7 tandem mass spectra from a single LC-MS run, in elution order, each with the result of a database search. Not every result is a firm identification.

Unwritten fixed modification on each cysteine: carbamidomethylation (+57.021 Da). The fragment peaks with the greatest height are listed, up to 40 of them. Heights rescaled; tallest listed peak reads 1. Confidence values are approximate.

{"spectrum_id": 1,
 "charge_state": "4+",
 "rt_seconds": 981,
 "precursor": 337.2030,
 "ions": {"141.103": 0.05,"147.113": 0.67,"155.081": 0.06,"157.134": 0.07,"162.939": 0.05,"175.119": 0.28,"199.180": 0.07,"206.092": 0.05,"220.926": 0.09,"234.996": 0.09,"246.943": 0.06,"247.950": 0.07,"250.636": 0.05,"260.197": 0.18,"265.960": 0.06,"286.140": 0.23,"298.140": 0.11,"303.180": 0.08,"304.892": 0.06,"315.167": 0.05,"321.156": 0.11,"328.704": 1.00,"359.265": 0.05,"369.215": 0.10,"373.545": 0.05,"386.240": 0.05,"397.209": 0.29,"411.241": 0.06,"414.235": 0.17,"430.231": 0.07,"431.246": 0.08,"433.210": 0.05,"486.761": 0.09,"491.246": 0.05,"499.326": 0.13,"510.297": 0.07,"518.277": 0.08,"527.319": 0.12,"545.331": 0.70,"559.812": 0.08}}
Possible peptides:
#1 LINKRDHHALK via the M+1 peak (near certain, 98%)
Molecular formula: C59H101N21O15 | Calculated mass: 1343.7786 Da | Intensity explained: 22%
Fragment annotation: 147.113: y1 | 260.197: y2 | 303.180: y5^2 | 559.812: y9^2 | 430.231: y7-17^2 | 199.180: a2 | 411.241: y10^3 | 373.545: y9^3

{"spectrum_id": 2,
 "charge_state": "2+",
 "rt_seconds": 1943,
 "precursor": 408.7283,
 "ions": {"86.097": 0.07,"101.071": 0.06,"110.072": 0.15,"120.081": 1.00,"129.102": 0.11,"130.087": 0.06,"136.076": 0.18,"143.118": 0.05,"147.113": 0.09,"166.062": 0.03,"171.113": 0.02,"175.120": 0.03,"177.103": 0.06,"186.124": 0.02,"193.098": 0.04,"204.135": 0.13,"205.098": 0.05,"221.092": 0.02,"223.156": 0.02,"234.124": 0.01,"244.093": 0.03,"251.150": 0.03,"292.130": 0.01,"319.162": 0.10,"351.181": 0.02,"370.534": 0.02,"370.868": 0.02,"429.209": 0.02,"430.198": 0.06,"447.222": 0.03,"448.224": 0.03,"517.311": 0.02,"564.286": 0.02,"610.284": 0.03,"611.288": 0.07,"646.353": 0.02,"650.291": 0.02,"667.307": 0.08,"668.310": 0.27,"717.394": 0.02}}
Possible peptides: none found

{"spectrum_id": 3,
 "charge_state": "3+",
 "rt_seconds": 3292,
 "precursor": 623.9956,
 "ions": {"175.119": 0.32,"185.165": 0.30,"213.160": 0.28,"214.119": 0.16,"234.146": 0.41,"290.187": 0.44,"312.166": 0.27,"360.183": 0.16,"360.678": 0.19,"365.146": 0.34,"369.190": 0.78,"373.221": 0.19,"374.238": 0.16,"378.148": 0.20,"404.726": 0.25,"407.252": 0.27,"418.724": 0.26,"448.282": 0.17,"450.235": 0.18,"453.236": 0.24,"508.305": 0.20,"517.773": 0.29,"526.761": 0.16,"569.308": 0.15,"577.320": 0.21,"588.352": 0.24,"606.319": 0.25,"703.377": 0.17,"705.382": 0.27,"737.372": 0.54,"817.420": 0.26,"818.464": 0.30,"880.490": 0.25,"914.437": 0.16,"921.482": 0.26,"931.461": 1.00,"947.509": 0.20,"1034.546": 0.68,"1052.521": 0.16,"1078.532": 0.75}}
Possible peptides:
#1 RLHTN(+0.98)NVSELQETISK (toss-up, 50%)
#2 RLHTNN(+0.98)VSELQETISK (toss-up, 50%)
Positional isomers that this scan does not fully resolve.
Fragment annotation (top candidate): 369.190: b6^2 | 1034.546: y9 | 737.372: b6 | 234.146: y2 | 818.464: y7 | 517.773: y9^2 | 705.382: y6 | 312.166: b5^2 | 407.252: b3 | 418.724: b7^2 | 453.236: b8-18^2 | 577.320: y5 | 508.305: b4 | 947.509: y8 | 360.678: b6-17^2 | 448.282: y4 | 214.119: int(NV) | 360.183: b6-18^2 | 1052.521: b9 | 526.761: b9^2

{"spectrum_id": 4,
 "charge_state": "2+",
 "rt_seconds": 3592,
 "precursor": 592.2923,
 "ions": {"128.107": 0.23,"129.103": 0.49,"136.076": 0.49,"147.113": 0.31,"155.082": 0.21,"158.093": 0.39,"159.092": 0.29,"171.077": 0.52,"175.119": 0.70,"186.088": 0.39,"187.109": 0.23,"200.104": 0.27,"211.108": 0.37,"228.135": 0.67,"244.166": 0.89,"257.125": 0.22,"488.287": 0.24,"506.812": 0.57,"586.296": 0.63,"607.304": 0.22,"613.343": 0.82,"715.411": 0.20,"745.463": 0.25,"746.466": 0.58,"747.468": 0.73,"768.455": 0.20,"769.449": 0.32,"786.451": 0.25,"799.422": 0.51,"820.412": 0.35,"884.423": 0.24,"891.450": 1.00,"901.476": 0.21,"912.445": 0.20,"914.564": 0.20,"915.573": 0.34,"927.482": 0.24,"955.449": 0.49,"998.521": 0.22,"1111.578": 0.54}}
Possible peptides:
#1 VQANYVM(+15.99)WR via the M+1 peak (likely, 80%)
#2 VQANYVMW(+15.99)R via the M+1 peak (long shot, 15%)
Positional isomers that this scan does not fully resolve.
Fragment annotation (top candidate): 891.450: y7-64 | 175.119: y1 | 228.135: b2 | 136.076: Imm-Y | 955.449: y7 | 158.093: y1-17 | 211.108: b2-17 | 820.412: y6-64 | 159.092: Imm-W | 607.304: y4

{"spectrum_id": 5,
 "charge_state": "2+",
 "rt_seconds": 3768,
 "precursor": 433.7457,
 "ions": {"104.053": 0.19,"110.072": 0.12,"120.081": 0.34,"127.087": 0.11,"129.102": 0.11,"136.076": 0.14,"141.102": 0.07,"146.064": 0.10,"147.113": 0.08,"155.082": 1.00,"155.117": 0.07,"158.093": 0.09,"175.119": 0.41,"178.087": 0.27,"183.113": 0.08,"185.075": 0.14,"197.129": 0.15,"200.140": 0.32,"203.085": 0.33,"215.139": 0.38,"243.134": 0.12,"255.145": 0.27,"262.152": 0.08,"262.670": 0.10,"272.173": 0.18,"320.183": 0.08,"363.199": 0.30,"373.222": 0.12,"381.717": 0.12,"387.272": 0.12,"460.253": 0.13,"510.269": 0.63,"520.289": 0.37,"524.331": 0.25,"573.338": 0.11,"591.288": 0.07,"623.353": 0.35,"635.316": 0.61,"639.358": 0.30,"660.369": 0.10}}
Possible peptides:
#1 ELIFTSR via the M+1 peak (near certain, 99%)
Molecular formula: C39H64N10O12 | Calculated mass: 864.4705 Da | Intensity explained: 30%
Fragment annotation: 510.269: y4 | 175.119: y1 | 215.139: a2 | 623.353: y5 | 120.081: Imm-F | 363.199: y3 | 243.134: b2 | 158.093: y1-17 | 262.152: y2

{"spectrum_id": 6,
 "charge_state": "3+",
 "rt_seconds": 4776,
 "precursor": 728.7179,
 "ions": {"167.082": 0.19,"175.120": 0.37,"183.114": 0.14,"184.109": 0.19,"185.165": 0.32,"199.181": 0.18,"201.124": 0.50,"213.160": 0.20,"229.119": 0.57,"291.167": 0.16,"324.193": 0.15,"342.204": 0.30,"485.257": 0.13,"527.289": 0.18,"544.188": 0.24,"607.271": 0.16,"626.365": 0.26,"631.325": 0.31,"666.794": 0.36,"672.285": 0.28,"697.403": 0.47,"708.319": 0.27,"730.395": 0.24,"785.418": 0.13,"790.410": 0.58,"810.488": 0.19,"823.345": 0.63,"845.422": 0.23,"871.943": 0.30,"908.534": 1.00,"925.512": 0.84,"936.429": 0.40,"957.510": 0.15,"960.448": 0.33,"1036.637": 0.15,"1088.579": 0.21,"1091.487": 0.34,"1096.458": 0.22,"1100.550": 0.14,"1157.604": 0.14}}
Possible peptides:
#1 EVIVYPEDSDKPPVGVGLNR via the M+1 peak (very likely, 90%)
Molecular formula: C97H155N25O32 | Calculated mass: 2182.1270 Da | Intensity explained: 40%
Fragment annotation: 908.534: y9 | 790.410: y15^2 | 229.119: b2 | 201.124: a2 | 697.403: y7-17 | 175.120: y1 | 342.204: b3 | 871.943: y16^2 | 672.285: int(PEDSDK) | 544.188: int(PEDSD) | 1036.637: y10 | 324.193: b3-18

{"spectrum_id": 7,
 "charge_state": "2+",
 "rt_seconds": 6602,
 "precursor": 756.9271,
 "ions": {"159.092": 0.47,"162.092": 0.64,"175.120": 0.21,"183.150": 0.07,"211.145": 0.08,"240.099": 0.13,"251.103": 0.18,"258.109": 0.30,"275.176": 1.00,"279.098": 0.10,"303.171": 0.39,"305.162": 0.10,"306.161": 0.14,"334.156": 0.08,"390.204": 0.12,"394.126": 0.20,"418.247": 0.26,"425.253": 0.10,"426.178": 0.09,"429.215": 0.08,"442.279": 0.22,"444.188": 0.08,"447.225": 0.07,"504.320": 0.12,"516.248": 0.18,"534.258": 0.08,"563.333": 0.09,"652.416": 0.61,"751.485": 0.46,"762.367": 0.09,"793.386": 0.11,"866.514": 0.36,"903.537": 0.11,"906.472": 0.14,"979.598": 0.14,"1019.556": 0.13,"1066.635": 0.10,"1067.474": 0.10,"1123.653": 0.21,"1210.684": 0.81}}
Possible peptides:
#1 (+26.02)-IYSGSIDVPIPAVR (very likely, 85%)
#2 anything else (long shot, 15%)
Calculated mass: 1511.8348 Da | Intensity explained: 62%
Fragment annotation: 275.176: a2 | 1210.684: y12 | 652.416: y6 | 751.485: y7 | 303.171: b2 | 866.514: y8 | 442.279: y4 | 1123.653: y11 | 175.120: y1 | 516.248: b5-18 | 251.103: int(YS) | 979.598: y9 | 390.204: b3 | 425.253: y4-17 | 1066.635: y10 | 762.367: b7 | 534.258: b5 | 211.145: int(PI) | 429.215: b4-18 | 183.150: int(PI-28) | 447.225: b4

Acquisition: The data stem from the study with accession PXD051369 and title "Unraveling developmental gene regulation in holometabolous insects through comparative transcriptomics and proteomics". Species sampled: Bombyx mori. Sample conditions: material: whole animal; time: pupa, day 3 post-pupation; stage: pupa. Proteolytic enzyme: trypsin. Mass spectrometer: Orbitrap Exploris 480. Fragmentation method: HCD.